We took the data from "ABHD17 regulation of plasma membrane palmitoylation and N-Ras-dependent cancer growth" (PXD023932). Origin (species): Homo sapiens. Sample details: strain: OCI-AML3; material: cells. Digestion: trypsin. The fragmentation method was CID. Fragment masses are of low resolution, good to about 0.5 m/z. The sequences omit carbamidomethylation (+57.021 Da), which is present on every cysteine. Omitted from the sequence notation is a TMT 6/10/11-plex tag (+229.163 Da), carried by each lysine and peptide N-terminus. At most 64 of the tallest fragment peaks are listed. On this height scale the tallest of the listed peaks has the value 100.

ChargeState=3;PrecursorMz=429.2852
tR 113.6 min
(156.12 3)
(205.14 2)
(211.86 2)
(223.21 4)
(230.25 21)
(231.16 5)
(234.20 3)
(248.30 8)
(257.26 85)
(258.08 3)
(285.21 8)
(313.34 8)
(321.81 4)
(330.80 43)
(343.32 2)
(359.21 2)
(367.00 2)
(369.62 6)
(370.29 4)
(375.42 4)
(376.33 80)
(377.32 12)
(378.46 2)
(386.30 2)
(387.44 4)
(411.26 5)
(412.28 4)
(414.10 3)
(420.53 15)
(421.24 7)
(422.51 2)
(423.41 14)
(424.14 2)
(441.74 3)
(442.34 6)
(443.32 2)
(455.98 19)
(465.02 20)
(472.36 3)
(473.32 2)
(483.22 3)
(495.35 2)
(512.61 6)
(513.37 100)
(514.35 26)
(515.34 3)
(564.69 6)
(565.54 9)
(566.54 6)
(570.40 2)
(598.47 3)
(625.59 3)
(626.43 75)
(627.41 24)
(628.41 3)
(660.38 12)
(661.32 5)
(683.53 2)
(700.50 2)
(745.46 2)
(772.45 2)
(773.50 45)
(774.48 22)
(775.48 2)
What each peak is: y2^2 or b3^2 257.26, b4^2 330.80, b1 343.32, y1 376.33, y1 isotope 377.32, precursor-18^3 423.41, b6^2 455.98, y6^2 472.36, y2 or b3 513.37, y3 626.43, y3 isotope 627.41, b4 660.38, b4 isotope 661.32, y4 or b5 773.50
Best hit: LGIFLHK, 99%
Mods: only the fixed ones | Formula: C57[13C]8H106N12[15N]2O12 | Matched intensity: 66% | From protein: Regulator of G-protein signaling 16 (RGS16, O15492) | Protein positions: 23-29